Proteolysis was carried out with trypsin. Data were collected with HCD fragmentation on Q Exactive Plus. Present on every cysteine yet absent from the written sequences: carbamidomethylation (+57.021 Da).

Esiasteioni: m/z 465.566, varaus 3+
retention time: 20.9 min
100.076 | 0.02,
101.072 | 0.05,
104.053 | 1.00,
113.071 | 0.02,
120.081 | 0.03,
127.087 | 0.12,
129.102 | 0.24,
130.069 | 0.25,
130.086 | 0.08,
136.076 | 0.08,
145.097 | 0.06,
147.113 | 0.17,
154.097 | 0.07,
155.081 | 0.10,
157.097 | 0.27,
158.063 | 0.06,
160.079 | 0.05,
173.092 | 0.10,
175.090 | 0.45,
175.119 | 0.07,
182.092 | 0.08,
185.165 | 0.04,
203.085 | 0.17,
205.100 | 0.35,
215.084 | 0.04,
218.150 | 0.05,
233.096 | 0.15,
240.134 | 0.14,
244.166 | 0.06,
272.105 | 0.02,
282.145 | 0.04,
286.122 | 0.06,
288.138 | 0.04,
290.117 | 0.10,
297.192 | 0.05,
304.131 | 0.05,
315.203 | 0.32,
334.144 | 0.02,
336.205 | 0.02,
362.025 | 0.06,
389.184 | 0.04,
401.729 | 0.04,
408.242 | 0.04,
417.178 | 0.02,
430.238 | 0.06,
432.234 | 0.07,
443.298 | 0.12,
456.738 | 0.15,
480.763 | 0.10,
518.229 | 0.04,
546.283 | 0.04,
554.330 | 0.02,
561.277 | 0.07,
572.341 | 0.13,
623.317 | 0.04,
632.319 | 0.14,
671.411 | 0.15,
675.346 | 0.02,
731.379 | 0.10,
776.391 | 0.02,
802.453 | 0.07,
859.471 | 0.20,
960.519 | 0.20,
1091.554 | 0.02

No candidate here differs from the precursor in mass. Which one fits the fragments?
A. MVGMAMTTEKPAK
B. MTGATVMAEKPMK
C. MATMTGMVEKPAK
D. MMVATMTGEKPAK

Candidate C, MATMTGMVEKPAK.

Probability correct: 99%
Fragment ions: 104.053 = immonium M | 129.102 = y1-H2O | 130.086 = y1-NH3 | 145.097 = internal AT-CO | 147.113 = y1 | 155.081 = internal AT-H2O | 173.092 = internal AT | 175.090 = a2 | 203.085 = b2 | 205.100 = internal TM-CO | 215.084 = internal TM-H2O | 218.150 = y2 | 233.096 = internal TM | 272.105 = internal MTG-H2O | 286.122 = b3-H2O | 288.138 = internal GMV | 290.117 = internal MTG | 297.192 = y3-H2O | 304.131 = b3 | 315.203 = y3 | 334.144 = internal TMT | 336.205 = y6++ | 389.184 = internal TGMV | 401.729 = y7++ | 417.178 = internal GMVE | 430.238 = y8++ | 443.298 = y4 | 480.763 = y9++ | 546.283 = y10++ | 554.330 = y5-H2O | 572.341 = y5 | 623.317 = y12-H2O++ | 632.319 = y12++ | 671.411 = y6 | 802.453 = y7 | 859.471 = y8 | 960.519 = y9 | 1091.554 = y10